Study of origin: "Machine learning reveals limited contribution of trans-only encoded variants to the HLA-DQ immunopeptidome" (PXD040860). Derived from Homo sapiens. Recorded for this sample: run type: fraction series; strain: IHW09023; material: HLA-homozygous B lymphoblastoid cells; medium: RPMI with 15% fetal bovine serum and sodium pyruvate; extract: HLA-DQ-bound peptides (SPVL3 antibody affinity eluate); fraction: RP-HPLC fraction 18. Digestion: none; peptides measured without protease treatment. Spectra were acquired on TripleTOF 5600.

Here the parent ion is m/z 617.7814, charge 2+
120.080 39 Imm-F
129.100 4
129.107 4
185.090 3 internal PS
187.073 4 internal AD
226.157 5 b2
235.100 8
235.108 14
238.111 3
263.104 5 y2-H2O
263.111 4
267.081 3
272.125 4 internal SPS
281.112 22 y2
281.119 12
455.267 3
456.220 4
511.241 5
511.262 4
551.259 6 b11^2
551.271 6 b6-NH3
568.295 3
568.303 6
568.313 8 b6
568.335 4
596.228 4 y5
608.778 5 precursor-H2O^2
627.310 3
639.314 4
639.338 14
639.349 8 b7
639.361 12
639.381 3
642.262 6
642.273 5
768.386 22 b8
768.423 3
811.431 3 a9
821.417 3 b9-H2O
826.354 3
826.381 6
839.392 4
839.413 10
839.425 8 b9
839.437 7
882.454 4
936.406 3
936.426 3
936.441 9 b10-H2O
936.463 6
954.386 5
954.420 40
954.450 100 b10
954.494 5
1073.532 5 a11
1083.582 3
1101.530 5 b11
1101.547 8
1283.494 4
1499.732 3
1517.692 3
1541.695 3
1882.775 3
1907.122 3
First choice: KPSPSAAEADFD (firm)
Calculated monoisotopic mass: 1233.5513 Da | Precursor mass error: -2.5 ppm | Intensity explained: 51% | Cleavages seen: 7 of 11 | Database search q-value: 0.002